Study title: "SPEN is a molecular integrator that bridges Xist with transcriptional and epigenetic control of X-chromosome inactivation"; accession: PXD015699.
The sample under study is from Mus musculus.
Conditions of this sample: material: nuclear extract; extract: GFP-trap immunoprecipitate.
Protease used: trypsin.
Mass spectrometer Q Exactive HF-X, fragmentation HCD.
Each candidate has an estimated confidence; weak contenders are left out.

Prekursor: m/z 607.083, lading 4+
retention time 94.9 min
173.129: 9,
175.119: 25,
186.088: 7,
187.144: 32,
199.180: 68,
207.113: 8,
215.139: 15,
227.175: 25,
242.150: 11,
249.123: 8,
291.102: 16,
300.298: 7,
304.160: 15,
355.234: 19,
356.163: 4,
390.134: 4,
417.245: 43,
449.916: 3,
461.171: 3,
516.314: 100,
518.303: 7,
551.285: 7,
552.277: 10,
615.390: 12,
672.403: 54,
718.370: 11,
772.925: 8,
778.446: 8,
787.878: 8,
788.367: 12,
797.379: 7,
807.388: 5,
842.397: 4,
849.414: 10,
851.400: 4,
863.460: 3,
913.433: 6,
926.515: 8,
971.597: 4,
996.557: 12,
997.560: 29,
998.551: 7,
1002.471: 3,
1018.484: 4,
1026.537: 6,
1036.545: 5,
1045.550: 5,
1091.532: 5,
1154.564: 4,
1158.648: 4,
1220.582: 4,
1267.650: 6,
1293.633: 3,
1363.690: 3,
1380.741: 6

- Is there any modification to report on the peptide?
  No, there is none to report.

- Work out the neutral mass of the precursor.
  It is 2424.303 Da, since (m/z − 1.00728) × 4 gives that value.

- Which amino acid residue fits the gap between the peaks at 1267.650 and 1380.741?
  Subtraction gives 113.091, which matches the residue mass of leucine or isoleucine (L/I) (113.084).

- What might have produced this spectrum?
  LLQYADALEHLLSTGQGVVLER - 0.99

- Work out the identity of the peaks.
  516.314 -> y_4 | 199.180 -> a_2 | 672.403 -> y_6 | 417.245 -> y_3 | 227.175 -> b_2 | 175.119 -> y_1 | 355.234 -> b_3 | 304.160 -> y_2 | 615.390 -> y_5 | 242.150 -> LQ internal | 186.088 -> GQ internal | 518.303 -> b_4 | 1380.741 -> b_12 | 1267.650 -> b_11 | 1045.550 -> y_10 | 1154.564 -> b_10 | 1158.648 -> y_11

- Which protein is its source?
  NADH dehydrogenase [ubiquinone] 1 alpha subcomplex subunit 10, mitochondrial (Ndufa10, Q99LC3), residues 140 to 161.

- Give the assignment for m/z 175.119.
  m/z 175.119 represents y_1, namely the last residue (R), charge 1+.

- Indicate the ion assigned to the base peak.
  It is y_4 at m/z 516.314: the last 4 residues (VLER), charge 1+.

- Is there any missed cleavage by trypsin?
  None were missed.